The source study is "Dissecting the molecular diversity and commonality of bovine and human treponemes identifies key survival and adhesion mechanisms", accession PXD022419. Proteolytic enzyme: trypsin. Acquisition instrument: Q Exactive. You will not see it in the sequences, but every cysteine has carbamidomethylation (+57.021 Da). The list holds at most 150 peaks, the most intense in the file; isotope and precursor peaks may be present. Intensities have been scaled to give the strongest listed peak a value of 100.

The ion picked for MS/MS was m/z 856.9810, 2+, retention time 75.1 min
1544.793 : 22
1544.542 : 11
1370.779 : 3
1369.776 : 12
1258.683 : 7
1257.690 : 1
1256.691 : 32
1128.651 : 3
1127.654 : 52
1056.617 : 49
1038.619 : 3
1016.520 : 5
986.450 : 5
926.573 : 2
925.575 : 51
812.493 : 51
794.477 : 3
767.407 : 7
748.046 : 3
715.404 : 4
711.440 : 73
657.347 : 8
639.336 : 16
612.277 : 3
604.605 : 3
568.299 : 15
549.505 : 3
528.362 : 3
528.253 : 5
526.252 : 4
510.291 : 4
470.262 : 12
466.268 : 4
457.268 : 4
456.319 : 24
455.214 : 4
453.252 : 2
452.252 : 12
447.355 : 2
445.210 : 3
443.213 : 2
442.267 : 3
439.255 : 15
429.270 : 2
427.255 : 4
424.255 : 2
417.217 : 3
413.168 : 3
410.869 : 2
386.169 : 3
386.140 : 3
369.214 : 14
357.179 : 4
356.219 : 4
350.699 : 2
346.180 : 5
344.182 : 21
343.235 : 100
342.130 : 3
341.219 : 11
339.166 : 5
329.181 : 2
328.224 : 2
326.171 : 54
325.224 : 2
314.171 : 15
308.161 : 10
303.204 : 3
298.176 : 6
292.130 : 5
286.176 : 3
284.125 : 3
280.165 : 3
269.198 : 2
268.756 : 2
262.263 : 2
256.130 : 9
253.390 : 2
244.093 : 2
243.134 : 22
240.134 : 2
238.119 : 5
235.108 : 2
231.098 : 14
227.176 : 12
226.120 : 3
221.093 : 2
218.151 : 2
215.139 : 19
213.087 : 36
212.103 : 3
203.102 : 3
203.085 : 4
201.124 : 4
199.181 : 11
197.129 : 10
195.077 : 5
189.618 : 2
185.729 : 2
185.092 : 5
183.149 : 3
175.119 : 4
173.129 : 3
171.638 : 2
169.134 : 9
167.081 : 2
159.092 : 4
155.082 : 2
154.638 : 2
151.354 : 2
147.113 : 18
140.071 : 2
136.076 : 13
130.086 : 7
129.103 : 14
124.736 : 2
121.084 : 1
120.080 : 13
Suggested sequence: ETILEAMITPSALPVK (99%)
PTMs: none | Chemical formula: C77H133N17O24S | Theoretical neutral mass: 1711.9430 Da | Cleavages seen: 11 of 15 | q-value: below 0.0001 | Neutral mass: 1711.947 Da | Residues the ladder does not order: E1-T2, P10-A12, P14-V15
Annotated peaks: 343.235 = y3 | 711.440 = y7 | 326.171 = b3-H2O | 1127.654 = y11 | 925.575 = y9 | 812.493 = y8 | 1056.617 = y10 | 213.087 = b2-H2O | 1256.691 = y12 | 456.319 = y4 | 243.134 = int. LE | 344.182 = b3 | 215.139 = int. TI | 147.113 = y1 | 639.336 = b6-H2O | 568.299 = b5-H2O | 439.255 = b4-H2O | 314.171 = int. LEA | 231.098 = b2 | 369.214 = int. PSAL | 129.103 = y1-H2O | 227.176 = int. IL | 1369.776 = y13 | 199.181 = int. IL-CO | 197.129 = int. PV | 169.134 = int. PV-CO | 256.130 = int. PSA | 657.347 = b6 | 130.086 = y1-NH3 | 238.119 = int. PSA-H2O | 346.180 = int. MIT | 185.092 = int. PS | 357.179 = int. TPSA | 203.085 = int. AM | 466.268 = int. PSALP | 356.219 = int. ILE | 427.255 = int. ILEA | 457.268 = b4 | 1128.651 = y11 isotope | 794.477 = y8-H2O | 203.102 = a2 | 1370.779 = y13 isotope | 417.217 = int. AMIT | 445.210 = int. LEAM | 429.270 = a4 | 926.573 = y9 isotope | 325.224 = y3-H2O | 328.224 = int. TIL | 167.081 = int. PS-H2O | 1257.690 = y12 isotope